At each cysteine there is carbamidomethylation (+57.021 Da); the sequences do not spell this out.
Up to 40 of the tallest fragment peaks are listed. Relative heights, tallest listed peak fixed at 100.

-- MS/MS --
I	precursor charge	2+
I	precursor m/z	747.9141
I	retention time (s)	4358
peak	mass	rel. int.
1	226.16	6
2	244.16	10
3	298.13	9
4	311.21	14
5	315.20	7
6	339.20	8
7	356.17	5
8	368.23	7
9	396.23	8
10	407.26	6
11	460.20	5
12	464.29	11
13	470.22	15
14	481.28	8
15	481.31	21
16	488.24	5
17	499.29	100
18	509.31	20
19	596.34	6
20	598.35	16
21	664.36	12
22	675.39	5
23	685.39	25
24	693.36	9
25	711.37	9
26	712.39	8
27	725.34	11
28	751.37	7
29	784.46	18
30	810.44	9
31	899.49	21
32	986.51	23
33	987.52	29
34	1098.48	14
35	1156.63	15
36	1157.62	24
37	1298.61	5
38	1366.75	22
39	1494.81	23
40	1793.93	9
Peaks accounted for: 244.16 is y2 +PK; 315.20 is y3 +A; 499.29 is y5 +PS; 598.35 is y6 +V; 685.39 is y7 +S; 784.46 is y8 +V; 899.49 is y9 +D; 986.51 is y10 +S; 1156.63 is y12 +GL; 1366.75 is y14 +PL; 712.39 is y15++ +G; 339.20 is b4; 396.23 is b5 +G; 509.31 is b6 +L; 596.34 is b7 +S; 711.37 is b8 +D; 810.44 is b9 +V; 226.16 is y2-H2O; 481.28 is y5-H2O; 693.36 is b8-H2O; 311.21 is a4; 368.23 is a5; 481.31 is a6; 1494.81 is parent
Peptide call: AGPLGLSDVSVPSAPK (0.99)
Molecular formula: C66H111N17O22
Mass error: +3.1 ppm
Bonds covered: 12 of 15
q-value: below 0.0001
Protein match: Monothiol glutaredoxin-3 (grx3, Q9Y7N3)
Location: 36-51
Precursor neutral mass: 1493.814 Da

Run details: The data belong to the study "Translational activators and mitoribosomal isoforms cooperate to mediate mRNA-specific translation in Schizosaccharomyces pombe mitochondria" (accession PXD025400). The sample comes from Schizosaccharomyces pombe 927. Sample details: material: mitochondria; extract: anti-cMyc immunoprecipitate. The digesting enzyme was trypsin. Run on timsTOF Pro.